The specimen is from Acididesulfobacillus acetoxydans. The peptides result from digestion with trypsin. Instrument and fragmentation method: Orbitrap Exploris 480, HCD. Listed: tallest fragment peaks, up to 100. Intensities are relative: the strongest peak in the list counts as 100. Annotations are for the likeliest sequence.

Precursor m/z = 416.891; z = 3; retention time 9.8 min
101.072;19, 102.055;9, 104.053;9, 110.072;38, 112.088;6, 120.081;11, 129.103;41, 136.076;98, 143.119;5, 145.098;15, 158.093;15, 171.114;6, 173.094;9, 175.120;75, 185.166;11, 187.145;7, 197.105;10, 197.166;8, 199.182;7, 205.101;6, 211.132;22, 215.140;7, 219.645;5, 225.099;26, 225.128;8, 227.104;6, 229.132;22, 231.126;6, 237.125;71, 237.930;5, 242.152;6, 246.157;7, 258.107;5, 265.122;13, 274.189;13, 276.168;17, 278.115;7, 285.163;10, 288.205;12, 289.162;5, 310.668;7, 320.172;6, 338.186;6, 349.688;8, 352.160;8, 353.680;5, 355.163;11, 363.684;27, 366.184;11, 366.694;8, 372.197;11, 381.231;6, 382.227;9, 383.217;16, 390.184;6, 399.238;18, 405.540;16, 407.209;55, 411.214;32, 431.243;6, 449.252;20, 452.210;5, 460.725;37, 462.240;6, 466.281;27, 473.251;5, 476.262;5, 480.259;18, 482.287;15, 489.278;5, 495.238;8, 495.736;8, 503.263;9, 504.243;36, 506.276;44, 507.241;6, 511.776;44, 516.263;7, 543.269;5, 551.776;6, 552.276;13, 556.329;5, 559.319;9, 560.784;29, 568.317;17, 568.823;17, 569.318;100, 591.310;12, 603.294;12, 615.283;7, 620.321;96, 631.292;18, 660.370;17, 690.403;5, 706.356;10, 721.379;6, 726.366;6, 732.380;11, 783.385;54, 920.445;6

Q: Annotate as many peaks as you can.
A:
mz,ion
175.120,y1 +R
276.168,y2 +T
407.209,y3 +M
506.276,y4 +V
620.321,y5 +N
310.668,y5(2+)
783.385,y6 +Y
920.445,y7 +H
460.725,y7(2+)
504.243,y8(2+) +S
560.784,y9(2+) +L
466.281,b4
372.197,b6(2+) +YN
158.093,y1-NH3
390.184,y3-NH3
603.294,y5-NH3
452.210,y7-NH3(2+)
495.238,y8-H2O(2+)
551.776,y9-H2O(2+)
552.276,y9-NH3(2+)
449.252,b4-NH3
225.128,b4-NH3(2+)
726.366,b6-NH3
363.684,b6-NH3(2+)
411.214,precursor-NH3(3+)
197.105,int. SH-CO
225.099,int. SH
278.115,int. YN
320.172,int. LSH-H2O
338.186,int. LSH
104.053,imm(M)
110.072,imm(H)
112.088,imm(R-NH3)
136.076,imm(Y)
495.736,y8-H2O(2+) 13C

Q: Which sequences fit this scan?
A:
#1 KLSHYNVMTR	almost certain, 99%

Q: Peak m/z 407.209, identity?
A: The ion observed at m/z 407.209 is y3. It represents the last 3 residues (MTR), charge 1+.

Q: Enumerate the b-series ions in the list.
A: b4 and b6.

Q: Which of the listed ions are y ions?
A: y1, y2, y3, y4, y5, y6, y7, y8 and y9.